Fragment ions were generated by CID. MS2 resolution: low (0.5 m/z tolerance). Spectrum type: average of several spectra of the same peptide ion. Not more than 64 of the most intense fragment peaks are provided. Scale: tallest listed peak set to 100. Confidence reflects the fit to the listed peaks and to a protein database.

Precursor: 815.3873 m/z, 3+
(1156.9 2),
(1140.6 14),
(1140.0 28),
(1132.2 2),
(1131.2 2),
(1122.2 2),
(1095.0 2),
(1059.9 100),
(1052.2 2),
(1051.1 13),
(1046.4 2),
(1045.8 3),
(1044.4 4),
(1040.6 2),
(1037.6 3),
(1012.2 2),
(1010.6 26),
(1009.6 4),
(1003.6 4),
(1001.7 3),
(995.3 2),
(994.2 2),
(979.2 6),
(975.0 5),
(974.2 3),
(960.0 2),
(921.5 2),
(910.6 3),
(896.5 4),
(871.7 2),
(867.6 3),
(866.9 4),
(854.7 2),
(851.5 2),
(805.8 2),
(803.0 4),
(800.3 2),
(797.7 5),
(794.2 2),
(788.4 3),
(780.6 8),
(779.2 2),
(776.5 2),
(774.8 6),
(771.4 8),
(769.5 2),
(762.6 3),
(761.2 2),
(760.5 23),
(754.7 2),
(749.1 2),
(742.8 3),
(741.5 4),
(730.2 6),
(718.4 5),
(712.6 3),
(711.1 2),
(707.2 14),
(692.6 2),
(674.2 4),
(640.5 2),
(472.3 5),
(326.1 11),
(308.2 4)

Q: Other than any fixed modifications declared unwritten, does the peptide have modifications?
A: Reportable modification: yes; oxidation on M11 and carbamidomethylation on C21.

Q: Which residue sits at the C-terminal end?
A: Phenylalanine, F.

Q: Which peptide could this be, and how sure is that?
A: ISPAEIDAVLM[+15.9949]QHPDVSEAVC[+57.0215]F
Match probability: 99%

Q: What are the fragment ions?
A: 1059.9 = b20++, 1140.0 = b21++, 1010.6 = b19++, 1051.1 = b20-H2O++, 326.1 = y2+, 718.4 = y12++, 975.0 = b18++, 896.5 = b9+, 1009.6 = b10+, 974.2 = y17++, 910.6 = b17++

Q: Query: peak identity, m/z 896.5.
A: What appears at m/z 896.5 is b9+, namely the first 9 residues (ISPAEIDAV), charge 1+.

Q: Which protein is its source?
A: Oxalate--CoA ligase (pcs60, O74976), residues 415 to 436.